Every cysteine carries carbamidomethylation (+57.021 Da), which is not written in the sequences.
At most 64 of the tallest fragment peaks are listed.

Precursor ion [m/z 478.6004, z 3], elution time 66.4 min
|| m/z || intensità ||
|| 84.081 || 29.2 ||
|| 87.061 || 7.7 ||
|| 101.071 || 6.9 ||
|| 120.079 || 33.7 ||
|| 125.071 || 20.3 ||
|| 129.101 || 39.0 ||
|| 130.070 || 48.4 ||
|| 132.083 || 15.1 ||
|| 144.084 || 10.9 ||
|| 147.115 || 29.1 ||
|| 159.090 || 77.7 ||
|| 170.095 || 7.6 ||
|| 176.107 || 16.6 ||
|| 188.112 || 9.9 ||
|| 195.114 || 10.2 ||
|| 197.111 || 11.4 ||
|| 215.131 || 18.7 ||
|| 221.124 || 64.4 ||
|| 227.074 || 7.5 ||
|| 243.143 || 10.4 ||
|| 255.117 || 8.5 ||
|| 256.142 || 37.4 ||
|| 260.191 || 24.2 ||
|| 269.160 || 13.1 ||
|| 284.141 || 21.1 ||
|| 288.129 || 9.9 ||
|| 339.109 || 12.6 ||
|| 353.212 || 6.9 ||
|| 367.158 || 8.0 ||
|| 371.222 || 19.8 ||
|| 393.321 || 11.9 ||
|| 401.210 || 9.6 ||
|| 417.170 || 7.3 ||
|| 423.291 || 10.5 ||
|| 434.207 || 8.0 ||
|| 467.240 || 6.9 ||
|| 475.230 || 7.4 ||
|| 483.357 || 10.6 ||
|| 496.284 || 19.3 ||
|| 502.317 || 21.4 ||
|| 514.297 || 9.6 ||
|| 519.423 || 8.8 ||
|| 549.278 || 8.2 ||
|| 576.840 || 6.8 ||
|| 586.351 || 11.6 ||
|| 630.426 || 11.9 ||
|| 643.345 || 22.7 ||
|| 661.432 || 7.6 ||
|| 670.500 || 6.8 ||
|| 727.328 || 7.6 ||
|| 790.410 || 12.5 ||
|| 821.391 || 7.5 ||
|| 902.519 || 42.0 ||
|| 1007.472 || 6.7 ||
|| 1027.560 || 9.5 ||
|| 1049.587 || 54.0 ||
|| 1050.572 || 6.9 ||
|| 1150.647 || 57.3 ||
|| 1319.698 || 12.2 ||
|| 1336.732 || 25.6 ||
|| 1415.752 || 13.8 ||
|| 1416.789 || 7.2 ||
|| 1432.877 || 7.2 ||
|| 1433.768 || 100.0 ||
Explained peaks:
| m/z | ion |
|---|---|
| 159.090 | immonium W |
| 1150.647 | y11 |
| 1049.587 | y10 |
| 902.519 | y9 |
| 129.101 | y1-H2O |
| 256.142 | a2 |
| 120.079 | immonium F |
| 84.081 | immonium K-NH3 |
| 147.115 | y1 |
| 1336.732 | y12 |
| 502.317 | y4 |
| 284.141 | b2 |
| 371.222 | y3-H2O |
| 1319.698 | y12-NH3 |
| 630.426 | y5 |
Rank 1: PWTFGGGTKLEIK
Probability correct: 0.99
Share of listed intensity explained: 42% | Precursor neutral mass: 1432.779 Da | Termini: one end was not made by the enzyme

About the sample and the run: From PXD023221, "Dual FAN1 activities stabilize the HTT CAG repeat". Biological source: Homo sapiens. The sample: strain: HEK293T; material: cell lysate immunoprecipitate; genotype: transient overexpression of Myc-FAN1; treatment: pull-down with anti-c-Myc beads; extract: on-bead BS3 crosslinked tryptic peptides, SCX fractionated. Cleaved with trypsin. Source instrument: SYNAPT G2-Si.